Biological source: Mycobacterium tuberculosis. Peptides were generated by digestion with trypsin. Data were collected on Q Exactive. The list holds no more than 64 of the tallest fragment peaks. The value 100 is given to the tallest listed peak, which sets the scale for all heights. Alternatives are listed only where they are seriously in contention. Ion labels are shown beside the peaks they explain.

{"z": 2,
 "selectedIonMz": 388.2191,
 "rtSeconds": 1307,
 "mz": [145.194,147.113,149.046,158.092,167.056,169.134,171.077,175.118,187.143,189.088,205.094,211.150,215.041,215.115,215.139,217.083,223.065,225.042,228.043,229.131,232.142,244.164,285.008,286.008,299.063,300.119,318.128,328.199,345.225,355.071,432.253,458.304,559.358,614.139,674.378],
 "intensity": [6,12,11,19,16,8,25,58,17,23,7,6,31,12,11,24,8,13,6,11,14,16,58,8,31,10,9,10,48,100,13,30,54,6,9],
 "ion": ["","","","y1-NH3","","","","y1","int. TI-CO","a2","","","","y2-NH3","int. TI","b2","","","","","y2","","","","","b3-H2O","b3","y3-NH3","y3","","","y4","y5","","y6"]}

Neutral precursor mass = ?
774.424 Da; that is (m/z − 1.00728) times 2.

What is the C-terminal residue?
Arginine, i.e. R.

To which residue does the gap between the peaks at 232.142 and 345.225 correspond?
The separation is 113.083, consistent with leucine or isoleucine (L/I) at residue mass 113.084.

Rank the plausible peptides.
TDTILGR
Certainty: 0.99
Other candidates: -

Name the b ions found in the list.
b2 and b3.